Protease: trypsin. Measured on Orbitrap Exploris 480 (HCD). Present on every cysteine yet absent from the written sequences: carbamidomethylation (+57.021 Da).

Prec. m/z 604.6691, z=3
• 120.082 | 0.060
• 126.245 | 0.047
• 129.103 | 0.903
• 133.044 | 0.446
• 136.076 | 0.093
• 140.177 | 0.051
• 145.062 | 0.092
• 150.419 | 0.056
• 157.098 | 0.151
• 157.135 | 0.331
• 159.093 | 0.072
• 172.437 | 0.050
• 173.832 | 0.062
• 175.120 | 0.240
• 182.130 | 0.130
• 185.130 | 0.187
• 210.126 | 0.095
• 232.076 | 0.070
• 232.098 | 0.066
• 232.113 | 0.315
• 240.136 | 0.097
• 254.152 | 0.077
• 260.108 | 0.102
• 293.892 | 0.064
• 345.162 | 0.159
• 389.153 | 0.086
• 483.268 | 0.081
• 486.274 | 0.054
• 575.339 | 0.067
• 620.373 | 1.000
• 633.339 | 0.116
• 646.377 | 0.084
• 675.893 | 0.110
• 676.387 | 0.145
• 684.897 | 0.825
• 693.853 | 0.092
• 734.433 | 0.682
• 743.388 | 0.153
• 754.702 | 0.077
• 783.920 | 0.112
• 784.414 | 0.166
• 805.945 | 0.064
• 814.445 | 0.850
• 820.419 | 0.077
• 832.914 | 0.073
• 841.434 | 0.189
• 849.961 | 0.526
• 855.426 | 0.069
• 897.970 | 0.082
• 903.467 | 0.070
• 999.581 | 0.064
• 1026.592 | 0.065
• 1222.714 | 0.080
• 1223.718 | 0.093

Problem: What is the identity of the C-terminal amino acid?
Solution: R (arginine).

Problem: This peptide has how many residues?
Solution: 15 residues in total.

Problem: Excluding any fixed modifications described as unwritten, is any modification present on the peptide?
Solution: No modification to report.

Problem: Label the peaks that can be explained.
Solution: 175.12 (y1); 575.34 (y4); 646.38 (y5); 620.37 (y10^2); 684.90 (y11^2); 734.43 (y12^2); 814.45 (y13^2); 849.96 (y14^2); 185.13 (b2); 345.16 (b3); 1026.59 (y8-17); 1222.71 (y10-17); 675.89 (y11-18^2); 676.39 (y11-17^2); 805.95 (y13-17^2); 157.14 (a2); 232.08 (AC internal); 232.11 (CV-28 internal); 260.11 (CV internal); 389.15 (CVE internal); 133.04 (immonium C(cam)); 159.09 (immonium W); 1223.72 (y10-17 iso1)

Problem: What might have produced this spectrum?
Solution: LACVEPVRLQAWLTR
Probability correct: 99%
Other contenders: none